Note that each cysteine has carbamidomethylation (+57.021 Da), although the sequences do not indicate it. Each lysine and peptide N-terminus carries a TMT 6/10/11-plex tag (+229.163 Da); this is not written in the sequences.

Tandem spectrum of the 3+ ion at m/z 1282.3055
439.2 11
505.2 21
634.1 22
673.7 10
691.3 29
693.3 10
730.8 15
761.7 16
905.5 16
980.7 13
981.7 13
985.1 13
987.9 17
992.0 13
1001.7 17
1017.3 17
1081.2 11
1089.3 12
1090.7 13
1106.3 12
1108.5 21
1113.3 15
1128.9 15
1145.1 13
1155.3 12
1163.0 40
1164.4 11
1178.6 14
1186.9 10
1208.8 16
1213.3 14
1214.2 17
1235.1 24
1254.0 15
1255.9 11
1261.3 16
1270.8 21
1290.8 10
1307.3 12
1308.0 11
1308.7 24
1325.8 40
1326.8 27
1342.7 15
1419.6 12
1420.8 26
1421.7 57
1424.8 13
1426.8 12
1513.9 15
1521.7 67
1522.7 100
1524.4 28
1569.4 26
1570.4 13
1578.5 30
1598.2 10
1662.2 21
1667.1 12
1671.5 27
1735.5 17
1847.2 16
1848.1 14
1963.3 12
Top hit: GGVCCNSVDELTPEVLGYAGLVYEQTLGEEK (highly likely)
Formula: C161[13C]8H268N38[15N]2O57S2; Mass error: -0.2 ppm; Bonds covered: 12 of 30; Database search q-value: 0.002; Measured neutral mass: 3843.895 Da; Specificity: one end was not made by the enzyme
Identified fragments:
439.2 11 ?
505.2 21 y2
634.1 22 y3
673.7 10 ?
691.3 29 y4
693.3 10 ?
730.8 15 ?
761.7 16 ?
905.5 16 y6
980.7 13 b16++
981.7 13 ?
985.1 13 ?
987.9 17 ?
992.0 13 ?
1001.7 17 ?
1017.3 17 ?
1081.2 11 ?
1089.3 12 ?
1090.7 13 b18++
1106.3 12 ?
1108.5 21 ?
1113.3 15 ?
1128.9 15 ?
1145.1 13 ?
1155.3 12 ?
1163.0 40 y19++
1164.4 11 ?
1178.6 14 b9
1186.9 10 ?
1208.8 16 ?
1213.3 14 y20++
1214.2 17 ?
1235.1 24 ?
1254.0 15 ?
1255.9 11 ?
1261.3 16 ?
1270.8 21 ?
1290.8 10 ?
1307.3 12 ?
1308.0 11 ?
1308.7 24 y9-NH3
1325.8 40 y9
1326.8 27 y9 13C
1342.7 15 ?
1419.6 12 ?
1420.8 26 b11
1421.7 57 ?
1424.8 13 y10
1426.8 12 ?
1513.9 15 ?
1521.7 67 b12
1522.7 100 ?
1524.4 28 ?
1569.4 26 ?
1570.4 13 ?
1578.5 30 ?
1598.2 10 ?
1662.2 21 ?
1667.1 12 ?
1671.5 27 ?
1735.5 17 b30++
1847.2 16 ?
1848.1 14 ?
1963.3 12 ?

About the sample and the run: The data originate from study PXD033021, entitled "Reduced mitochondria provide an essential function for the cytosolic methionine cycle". Sample from Paratrimastix pyriformis. The sample: material: cells; tmt channels: differential centrifugation subcellular fractions (LOPIT). The proteins had been digested by trypsin. The peptide ions were fragmented by CID; the mass spectrometer was Orbitrap Fusion. Low-resolution MS/MS; allow 0.5 m/z on fragment masses.